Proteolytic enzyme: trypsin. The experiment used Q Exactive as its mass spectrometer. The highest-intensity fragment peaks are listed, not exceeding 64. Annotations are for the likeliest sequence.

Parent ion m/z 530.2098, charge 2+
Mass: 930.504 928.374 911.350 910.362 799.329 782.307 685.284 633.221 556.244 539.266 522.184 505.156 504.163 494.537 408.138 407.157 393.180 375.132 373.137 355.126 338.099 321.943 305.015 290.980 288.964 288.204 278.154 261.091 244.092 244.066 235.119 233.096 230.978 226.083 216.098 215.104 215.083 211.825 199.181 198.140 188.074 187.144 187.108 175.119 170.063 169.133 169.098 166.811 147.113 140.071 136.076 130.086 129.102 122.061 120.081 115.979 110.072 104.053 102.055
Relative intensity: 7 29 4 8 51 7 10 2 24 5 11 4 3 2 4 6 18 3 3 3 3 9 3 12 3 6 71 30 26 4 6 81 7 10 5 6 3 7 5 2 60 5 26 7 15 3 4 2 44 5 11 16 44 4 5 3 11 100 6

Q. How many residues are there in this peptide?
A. Residue count: 8.

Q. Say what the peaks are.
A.
ion	m/z
y1 +K	147.113
y2 +M	278.154
y3 +D	393.180
y4 +Y	556.244
y5 +E	685.284
y6 +N	799.329
y7 +E	928.374
b2 +ME	261.091
b3 +N	375.132
y1-H2O	129.102
y1-NH3	130.086
y6-NH3	782.307
y7-H2O	910.362
y7-NH3	911.350
a2	233.096
int. EN-CO	216.098
int. EN-H2O	226.083
int. EN	244.092
int. ENE-H2O	355.126
int. ENE	373.137
int. NEY	407.157
int. EYD	408.138
int. NEYD	522.184
immonium E	102.055
immonium M	104.053
immonium Y	136.076

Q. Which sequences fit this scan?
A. MENEYDMK
How sure: secure, 99%

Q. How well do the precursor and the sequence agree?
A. Calculated m/z: 530.2097; error: +0.2 ppm.